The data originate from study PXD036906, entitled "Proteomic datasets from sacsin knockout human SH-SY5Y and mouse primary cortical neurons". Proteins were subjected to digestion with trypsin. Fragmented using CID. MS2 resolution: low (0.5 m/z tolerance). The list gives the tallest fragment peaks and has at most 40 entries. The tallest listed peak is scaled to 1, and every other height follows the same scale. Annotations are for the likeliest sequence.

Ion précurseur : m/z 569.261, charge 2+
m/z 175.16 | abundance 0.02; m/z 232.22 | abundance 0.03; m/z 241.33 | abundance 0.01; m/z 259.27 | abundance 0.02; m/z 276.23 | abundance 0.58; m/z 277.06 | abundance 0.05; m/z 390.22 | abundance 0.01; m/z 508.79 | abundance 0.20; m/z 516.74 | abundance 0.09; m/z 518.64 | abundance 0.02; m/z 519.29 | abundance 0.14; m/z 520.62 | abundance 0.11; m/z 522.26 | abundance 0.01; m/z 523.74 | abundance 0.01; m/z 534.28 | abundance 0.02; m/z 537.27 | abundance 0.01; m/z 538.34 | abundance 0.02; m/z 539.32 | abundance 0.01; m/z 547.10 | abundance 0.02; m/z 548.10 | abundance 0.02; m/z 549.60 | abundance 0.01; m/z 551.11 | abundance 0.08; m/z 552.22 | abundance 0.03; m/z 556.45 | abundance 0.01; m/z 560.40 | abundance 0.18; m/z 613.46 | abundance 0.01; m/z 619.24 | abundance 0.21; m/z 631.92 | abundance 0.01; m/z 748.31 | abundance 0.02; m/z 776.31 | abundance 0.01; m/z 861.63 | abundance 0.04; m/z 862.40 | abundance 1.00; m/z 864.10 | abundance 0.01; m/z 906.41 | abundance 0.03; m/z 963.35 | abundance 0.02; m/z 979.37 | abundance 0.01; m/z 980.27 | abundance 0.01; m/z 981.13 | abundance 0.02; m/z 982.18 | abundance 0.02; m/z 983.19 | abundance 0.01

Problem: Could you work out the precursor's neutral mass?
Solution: 1136.507 Da; that is (m/z − 1.00728) times 2.

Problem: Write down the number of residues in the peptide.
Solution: The peptide is 7 residues long.

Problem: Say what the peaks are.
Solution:
m/z 175.16: y1 +R
m/z 276.23: y2 +T
m/z 519.29: y4 +QD
m/z 619.24: b3 +[TMT6plex]-C[Carbamidomethyl]ND
m/z 862.40: b5 +QD
m/z 259.27: y2-NH3
m/z 560.40: precursor-H2O++

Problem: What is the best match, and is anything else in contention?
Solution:
* [TMT6plex]-C[Carbamidomethyl]NDQDTR: fairly confident, 95%

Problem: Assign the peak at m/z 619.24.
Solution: What appears at m/z 619.24 is b3, namely the first 3 residues (CND), charge 1+.

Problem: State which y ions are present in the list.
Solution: y1, y2 and y4.

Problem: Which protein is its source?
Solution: Fibronectin (Fn1, P11276), residues 232 to 238.